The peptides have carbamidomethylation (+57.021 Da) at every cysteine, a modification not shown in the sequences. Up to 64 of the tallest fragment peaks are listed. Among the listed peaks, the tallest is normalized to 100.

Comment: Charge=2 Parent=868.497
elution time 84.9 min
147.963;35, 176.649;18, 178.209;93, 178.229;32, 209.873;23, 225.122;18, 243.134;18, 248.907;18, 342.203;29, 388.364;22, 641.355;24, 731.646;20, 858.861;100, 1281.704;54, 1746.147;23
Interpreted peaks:
225.122: b2-H2O
243.134: b2
342.203: b3
641.355: y9^2
1281.704: y9
Leading candidate: [Acetyl]-SLVIPEK[GG]FQHILR
Confidence in the match: good, 90%
Not ruled out: nothing close
Elemental formula: C80H130N22O21
Matched intensity: 27%
Bonds covered: 3 of 12
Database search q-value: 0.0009
Protein match: Small ribosomal subunit protein uS13 (RPS18, P62269)
Location: 2-14
Order not shown by the fragments: S1-L2, P5-R13

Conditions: The sample originates from Homo sapiens. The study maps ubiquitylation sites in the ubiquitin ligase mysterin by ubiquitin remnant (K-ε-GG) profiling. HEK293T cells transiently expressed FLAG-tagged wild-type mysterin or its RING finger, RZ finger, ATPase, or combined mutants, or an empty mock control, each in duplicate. Experimental condition: strain: HEK293T; material: cells; genotype: mysterin RING finger and ATPase mutant (H4014N/K2426A/K2775A) overexpression; extract: K-ε-GG ubiquitin remnant peptide enrichment. Protease for the digest: trypsin. MS instrument: Orbitrap Fusion Lumos | fragmentation: HCD.